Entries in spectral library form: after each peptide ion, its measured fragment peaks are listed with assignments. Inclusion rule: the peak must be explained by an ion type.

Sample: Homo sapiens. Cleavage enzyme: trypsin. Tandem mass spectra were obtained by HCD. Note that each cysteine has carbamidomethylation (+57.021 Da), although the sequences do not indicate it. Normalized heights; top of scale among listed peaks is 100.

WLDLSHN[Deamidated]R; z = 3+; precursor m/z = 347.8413
110.07	34	H immonium
158.09	4	y1-NH3
159.09	100	W immonium
175.12	59	y1
214.11	24	y3^2
257.62	30	y4^2
272.17	6	a2
290.15	24	y2
314.16	25	y5^2
371.68	7	y6^2
427.20	46	y3
428.22	7	y7^2
496.23	7	y4-H2O
514.24	90	y4
627.32	32	y5
742.35	36	y6
Conf.: secure, 99%

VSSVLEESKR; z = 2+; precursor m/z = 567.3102
157.11	3	y1-H2O
159.11	42	a2
169.10	9	b2-H2O
175.07	5	internal SS
175.12	12	y1
185.17	2	internal VL-CO
187.11	35	b2
213.16	3	internal VL
246.15	2	a3
256.13	52	b3-H2O
274.14	21	b3
300.19	3	internal SVL
303.21	2	y2
345.21	7	a4
355.20	15	b4-H2O
373.21	7	b4
381.21	14	y6^2
387.23	5	internal SSVL
390.25	11	y3
430.75	12	y7^2
465.25	9	y8-H2O^2
474.26	18	y8^2
486.29	2	b5
508.77	4	y9-H2O^2
517.78	39	y9^2
519.29	23	y4
558.30	9	prec-H2O^2
558.80	7	prec-NH3^2
630.32	3	y5-H2O
648.33	58	y5
743.41	3	y6-H2O
761.42	100	y6
860.48	23	y7
929.51	3	y8-H2O
930.49	4	y8-NH3
947.52	53	y8
1016.54	3	y9-H2O
1034.55	51	y9
Conf.: secure, 99%

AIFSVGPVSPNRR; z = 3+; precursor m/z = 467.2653
112.09	7	R-NH3 immonium
120.08	80	F immonium
127.09	13	internal GP-CO
155.08	20	internal GP
157.13	100	a2
158.09	2	y1-NH3
159.11	14	internal SV-CO
169.10	3	internal SV-H2O
169.13	11	internal PV-CO
175.12	34	y1
185.13	17	b2
187.11	41	internal SV
197.13	4	internal PV
207.11	15	internal FS-CO
235.11	18	internal FS
315.18	3	y5^2
404.73	3	y7-NH3^2
413.24	9	y7^2
433.23	8	y8-NH3^2
441.75	40	y8^2
491.28	23	y9^2
525.29	14	y4-NH3
534.80	41	y10^2
542.31	4	y4
608.33	45	y11^2
612.32	28	y5-NH3
629.34	3	y5
711.39	4	y6-NH3
808.44	11	y7-NH3
825.46	3	y7
865.46	16	y8-NH3
882.49	5	y8
Conf.: secure, 99%

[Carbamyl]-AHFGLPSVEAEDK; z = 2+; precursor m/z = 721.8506
129.10	14	y1-H2O
130.09	8	y1-NH3
147.11	19	y1
185.09	5	internal PS
201.09	4	internal EA
224.11	16	a2
229.12	4	internal VE
244.13	5	y2-H2O
252.11	100	b2
257.14	9	internal HF-CO
262.14	26	y2
266.15	8	internal PSV-H2O
284.16	6	internal PSV
285.13	12	internal HF
342.16	6	internal HFG
371.18	7	a3
373.17	9	y3-H2O
391.18	7	y3
399.18	19	b3
413.20	17	internal PSVE
455.24	8	internal HFGL
456.20	43	b4
462.22	26	y4
484.24	8	internal PSVEA
541.29	11	a5
569.28	19	b5
573.25	6	y5-H2O
591.26	19	y5
613.28	9	internal PSVEAE
664.83	8	y12^2
690.33	7	y6
735.36	4	b7-H2O
753.37	4	b7
777.36	5	y7
852.44	3	b8
856.40	7	y8-H2O
874.42	76	y8
981.48	5	b9
987.50	7	y9
1044.52	33	y10
1191.59	24	y11
Conf.: secure, 99%